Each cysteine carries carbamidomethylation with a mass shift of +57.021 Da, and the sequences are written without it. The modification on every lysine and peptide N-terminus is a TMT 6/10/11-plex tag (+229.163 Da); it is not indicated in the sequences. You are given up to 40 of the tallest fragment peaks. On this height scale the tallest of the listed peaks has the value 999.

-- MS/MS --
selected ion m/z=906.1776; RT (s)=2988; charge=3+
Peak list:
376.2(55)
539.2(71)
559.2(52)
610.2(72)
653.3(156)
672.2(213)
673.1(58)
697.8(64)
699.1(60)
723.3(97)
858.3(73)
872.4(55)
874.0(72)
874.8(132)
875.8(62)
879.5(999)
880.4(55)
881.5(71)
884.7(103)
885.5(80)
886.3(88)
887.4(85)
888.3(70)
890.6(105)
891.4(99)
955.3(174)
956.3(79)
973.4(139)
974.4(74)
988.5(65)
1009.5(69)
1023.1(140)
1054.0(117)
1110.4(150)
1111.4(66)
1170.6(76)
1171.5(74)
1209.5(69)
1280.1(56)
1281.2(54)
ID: EEAIPWPGTLAIVHSYIAYK - 0.99
Calculated monoisotopic mass: 2715.5042 Da
Error: +2.5 ppm
Matched intensity: 45%
Bond coverage: 11 of 19
Protein: PHD finger protein 21A (PHF21A, Q96BD5)
Protein positions: 540-559
Organism: Homo sapiens
Peak annotations: 376.2 y1, 539.2 y2, 559.2 b3, 610.2 y3, 653.3 b10-H2O 2+, 672.2 b4, 673.1 b4 isotope, 723.3 y4, 881.5 y14 2+, 886.3 y5, 955.3 b6, 956.3 b6 isotope, 973.4 y6, 988.5 b16-H2O 2+, 1023.1 y16 2+, 1054.0 b17 2+, 1110.4 y7, 1111.4 y7 isotope, 1170.6 y19-H2O 2+, 1209.5 y8

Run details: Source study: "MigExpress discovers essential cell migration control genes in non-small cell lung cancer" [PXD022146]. Sample: Homo sapiens. Recorded for this sample: material: cultured cells (cell lysate); medium: RPMI with 10% FBS. Digestion of the proteins employed trypsin. Spectra were acquired by CID fragmentation; the instrument was Orbitrap Fusion Lumos. The fragment scans are low resolution (about ±0.5 m/z).